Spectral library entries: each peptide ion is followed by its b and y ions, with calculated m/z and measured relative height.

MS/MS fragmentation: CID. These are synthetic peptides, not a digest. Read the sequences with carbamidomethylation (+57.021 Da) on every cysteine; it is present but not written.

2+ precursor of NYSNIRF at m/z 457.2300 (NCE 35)
MZ = 166.086, rel = 7, id = y1
MZ = 278.114, rel = 40, id = b2
MZ = 322.187, rel = 9, id = y2
MZ = 365.146, rel = 4, id = b3
MZ = 374.690, rel = 12, id = b6^2
MZ = 400.208, rel = 9, id = y6^2
MZ = 435.271, rel = 8, id = y3
MZ = 479.188, rel = 1, id = b4
MZ = 549.314, rel = 14, id = y4
MZ = 592.273, rel = 4, id = b5
MZ = 636.346, rel = 100, id = y5
MZ = 748.374, rel = 11, id = b6
MZ = 799.410, rel = 1, id = y6

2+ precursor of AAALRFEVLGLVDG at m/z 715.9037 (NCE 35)
MZ = 290.135, rel = 14, id = y3
MZ = 403.219, rel = 4, id = y4
MZ = 429.745, rel = 1, id = b8^2
MZ = 460.240, rel = 32, id = y5
MZ = 483.304, rel = 10, id = b5
MZ = 486.287, rel = 6, id = b9^2
MZ = 514.798, rel = 18, id = b10^2
MZ = 571.340, rel = 37, id = b11^2
MZ = 573.324, rel = 56, id = y6
MZ = 609.348, rel = 3, id = y11^2
MZ = 620.874, rel = 13, id = b12^2
MZ = 630.372, rel = 6, id = b6
MZ = 644.867, rel = 5, id = y12^2
MZ = 672.393, rel = 25, id = y7
MZ = 678.388, rel = 6, id = b13^2
MZ = 680.385, rel = 3, id = y13^2
MZ = 759.415, rel = 25, id = b7
MZ = 801.435, rel = 3, id = y8
MZ = 858.483, rel = 75, id = b8
MZ = 948.504, rel = 7, id = y9
MZ = 971.567, rel = 100, id = b9
MZ = 1028.589, rel = 24, id = b10
MZ = 1104.605, rel = 4, id = y10
MZ = 1141.673, rel = 47, id = b11

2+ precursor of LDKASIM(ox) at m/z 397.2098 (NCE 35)
MZ = 166.053, rel = 46, id = y1
MZ = 229.118, rel = 42, id = b2
MZ = 279.137, rel = 17, id = y2
MZ = 340.668, rel = 4, id = y6^2
MZ = 357.213, rel = 6, id = b3
MZ = 366.169, rel = 7, id = y3
MZ = 428.250, rel = 7, id = b4
MZ = 437.206, rel = 11, id = y4
MZ = 515.282, rel = 12, id = b5
MZ = 565.301, rel = 100, id = y5
MZ = 628.366, rel = 58, id = b6
MZ = 680.328, rel = 60, id = y6

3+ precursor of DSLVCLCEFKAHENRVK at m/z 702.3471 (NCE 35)
MZ = 316.150, rel = 5, id = b3
MZ = 391.717, rel = 1, id = y6^2
MZ = 415.219, rel = 3, id = b4
MZ = 491.283, rel = 1, id = y8^2
MZ = 516.325, rel = 3, id = y4
MZ = 564.817, rel = 8, id = y9^2
MZ = 575.249, rel = 1, id = b5
MZ = 626.789, rel = 2, id = b10^2
MZ = 629.339, rel = 5, id = y10^2
MZ = 645.368, rel = 5, id = y5
MZ = 662.307, rel = 1, id = b11^2
MZ = 688.333, rel = 3, id = b6
MZ = 709.354, rel = 3, id = y11^2
MZ = 765.896, rel = 19, id = y12^2
MZ = 782.427, rel = 7, id = y6
MZ = 845.911, rel = 100, id = y13^2
MZ = 848.364, rel = 3, id = b7
MZ = 853.464, rel = 2, id = y7
MZ = 895.445, rel = 51, id = y14^2
MZ = 930.430, rel = 3, id = b15^2
MZ = 951.987, rel = 10, id = y15^2
MZ = 979.964, rel = 2, id = b16^2

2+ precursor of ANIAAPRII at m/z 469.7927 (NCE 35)
MZ = 186.087, rel = 37, id = b2
MZ = 245.186, rel = 2, id = y2
MZ = 299.171, rel = 42, id = b3
MZ = 347.703, rel = 1, id = b7^2
MZ = 370.208, rel = 28, id = b4
MZ = 377.253, rel = 10, id = y7^2
MZ = 401.287, rel = 2, id = y3
MZ = 404.245, rel = 13, id = b8^2
MZ = 434.274, rel = 3, id = y8^2
MZ = 441.246, rel = 42, id = b5
MZ = 498.340, rel = 86, id = y4
MZ = 569.377, rel = 62, id = y5
MZ = 640.414, rel = 100, id = y6
MZ = 694.399, rel = 3, id = b7
MZ = 753.498, rel = 16, id = y7
MZ = 807.484, rel = 2, id = b8

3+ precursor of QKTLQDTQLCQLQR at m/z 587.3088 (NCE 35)
MZ = 175.119, rel = 8, id = y1
MZ = 257.161, rel = 2, id = b2
MZ = 272.664, rel = 2, id = y4^2
MZ = 300.179, rel = 1, id = b5^2
MZ = 303.178, rel = 31, id = y2
MZ = 352.679, rel = 19, id = y5^2
MZ = 357.693, rel = 3, id = b6^2
MZ = 358.208, rel = 2, id = b3
MZ = 408.217, rel = 6, id = b7^2
MZ = 409.221, rel = 19, id = y6^2
MZ = 416.262, rel = 28, id = y3
MZ = 471.293, rel = 4, id = b4
MZ = 472.246, rel = 28, id = b8^2
MZ = 473.250, rel = 21, id = y7^2
MZ = 523.774, rel = 18, id = y8^2
MZ = 528.788, rel = 42, id = b9^2
MZ = 544.320, rel = 43, id = y4
MZ = 581.288, rel = 8, id = y9^2
MZ = 599.351, rel = 9, id = b5
MZ = 608.803, rel = 12, id = b10^2
MZ = 645.317, rel = 8, id = y10^2
MZ = 672.832, rel = 16, id = b11^2
MZ = 701.859, rel = 4, id = y11^2
MZ = 704.351, rel = 100, id = y5
MZ = 714.378, rel = 9, id = b6
MZ = 729.375, rel = 28, id = b12^2
MZ = 752.383, rel = 12, id = y12^2
MZ = 793.404, rel = 50, id = b13^2
MZ = 815.426, rel = 10, id = b7
MZ = 816.430, rel = 7, id = y13^2
MZ = 817.435, rel = 58, id = y6
MZ = 943.484, rel = 11, id = b8
MZ = 945.493, rel = 12, id = y7
MZ = 1046.541, rel = 4, id = y8
MZ = 1056.568, rel = 6, id = b9
MZ = 1216.599, rel = 1, id = b10

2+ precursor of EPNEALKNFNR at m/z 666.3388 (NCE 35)
MZ = 289.162, rel = 3, id = y2
MZ = 431.748, rel = 3, id = y7^2
MZ = 436.230, rel = 10, id = y3
MZ = 470.188, rel = 2, id = b4
MZ = 496.270, rel = 3, id = y8^2
MZ = 541.225, rel = 3, id = b5
MZ = 550.273, rel = 35, id = y4
MZ = 553.291, rel = 26, id = y9^2
MZ = 601.817, rel = 100, id = y10^2
MZ = 654.309, rel = 4, id = b6
MZ = 678.368, rel = 32, id = y5
MZ = 782.404, rel = 3, id = b7
MZ = 791.452, rel = 21, id = y6
MZ = 862.489, rel = 23, id = y7
MZ = 896.447, rel = 1, id = b8
MZ = 991.532, rel = 5, id = y8
MZ = 1043.516, rel = 1, id = b9
MZ = 1105.575, rel = 3, id = y9
MZ = 1157.559, rel = 3, id = b10

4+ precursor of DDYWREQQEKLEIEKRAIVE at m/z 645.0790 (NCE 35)
MZ = 231.061, rel = 2, id = b2
MZ = 247.129, rel = 2, id = y2
MZ = 358.227, rel = 5, id = y6^2
MZ = 394.124, rel = 1, id = b3
MZ = 479.290, rel = 5, id = y8^2
MZ = 540.914, rel = 1, id = b12^3
MZ = 543.811, rel = 5, id = y9^2
MZ = 571.656, rel = 5, id = y14^3
MZ = 580.204, rel = 2, id = b4
MZ = 600.353, rel = 4, id = y10^2
MZ = 614.670, rel = 2, id = y15^3
MZ = 625.757, rel = 2, id = b9^2
MZ = 664.401, rel = 5, id = y11^2
MZ = 666.704, rel = 13, id = y16^3
MZ = 689.805, rel = 1, id = b10^2
MZ = 715.446, rel = 3, id = y6
MZ = 716.355, rel = 3, id = b16^3
MZ = 728.922, rel = 59, id = y12^2
MZ = 736.305, rel = 2, id = b5
MZ = 740.034, rel = 4, id = b17^3
MZ = 746.347, rel = 3, id = b11^2
MZ = 777.729, rel = 39, id = b18^3
MZ = 783.085, rel = 57, id = y18^3
MZ = 792.951, rel = 3, id = y13^2
MZ = 810.868, rel = 100, id = b12^2
MZ = 821.427, rel = 3, id = y19^3
MZ = 844.489, rel = 3, id = y7
MZ = 865.348, rel = 4, id = b6
MZ = 867.410, rel = 2, id = b13^2
MZ = 921.502, rel = 1, id = y15^2
MZ = 931.931, rel = 5, id = b14^2
MZ = 993.406, rel = 2, id = b7
MZ = 1121.465, rel = 1, id = b8
MZ = 1250.507, rel = 2, id = b9

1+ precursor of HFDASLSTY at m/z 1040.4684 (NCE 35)
MZ = 400.162, rel = 15, id = b3
MZ = 471.199, rel = 28, id = b4
MZ = 483.245, rel = 1, id = y4
MZ = 558.231, rel = 29, id = b5
MZ = 570.277, rel = 1, id = y5
MZ = 641.314, rel = 8, id = y6
MZ = 671.315, rel = 89, id = b6
MZ = 756.341, rel = 5, id = y7
MZ = 758.347, rel = 63, id = b7
MZ = 859.394, rel = 100, id = b8
MZ = 903.409, rel = 8, id = y8